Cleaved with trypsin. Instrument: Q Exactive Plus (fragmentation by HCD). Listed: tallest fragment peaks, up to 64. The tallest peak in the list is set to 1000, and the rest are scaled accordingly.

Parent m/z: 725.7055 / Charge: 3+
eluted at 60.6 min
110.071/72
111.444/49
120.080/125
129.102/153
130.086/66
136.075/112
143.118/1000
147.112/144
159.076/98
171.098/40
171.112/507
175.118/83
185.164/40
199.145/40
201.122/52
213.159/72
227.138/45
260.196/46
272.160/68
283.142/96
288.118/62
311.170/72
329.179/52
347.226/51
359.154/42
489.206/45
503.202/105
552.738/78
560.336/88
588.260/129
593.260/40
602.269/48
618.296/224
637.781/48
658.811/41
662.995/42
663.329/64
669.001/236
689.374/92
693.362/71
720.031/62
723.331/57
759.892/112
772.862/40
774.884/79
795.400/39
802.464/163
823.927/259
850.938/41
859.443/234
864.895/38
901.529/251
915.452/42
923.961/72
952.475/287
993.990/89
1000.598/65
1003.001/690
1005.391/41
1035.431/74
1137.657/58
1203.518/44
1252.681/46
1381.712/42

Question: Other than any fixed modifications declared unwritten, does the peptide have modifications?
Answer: No reportable modification.

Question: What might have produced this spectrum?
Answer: AVTGEAGAHEDHVVLEVNSLK (99%)

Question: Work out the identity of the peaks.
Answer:
m/z 110.07: Imm-H
m/z 129.10: y1-H2O
m/z 130.09: y1-NH3
m/z 143.12: a2
m/z 147.11: y1
m/z 159.08: int(TG)
m/z 171.11: b2
m/z 185.16: int(VL-CO)
m/z 199.15: int(VV)
m/z 201.12: int(VT)
m/z 213.16: int(VL)
m/z 260.20: y2
m/z 272.16: b3
m/z 288.12: int(TGE)
m/z 311.17: b4-H2O
m/z 329.18: b4
m/z 347.23: y3
m/z 359.15: int(TGEA)
m/z 560.34: y5
m/z 588.26: b12^2
m/z 637.78: b13^2
m/z 669.00: y19^3
m/z 689.37: y6
m/z 720.03: precursor-NH3^3
m/z 759.89: y13^2
m/z 795.40: y14^2
m/z 802.46: y7
m/z 823.93: y15^2
m/z 850.94: y16-NH3^2
m/z 859.44: y16^2
m/z 901.53: y8
m/z 915.45: y17-NH3^2
m/z 923.96: y17^2
m/z 952.48: y18^2
m/z 993.99: y19-H2O^2
m/z 1000.60: y9
m/z 1003.00: y19^2
m/z 1137.66: y10
m/z 1252.68: y11
m/z 1381.71: y12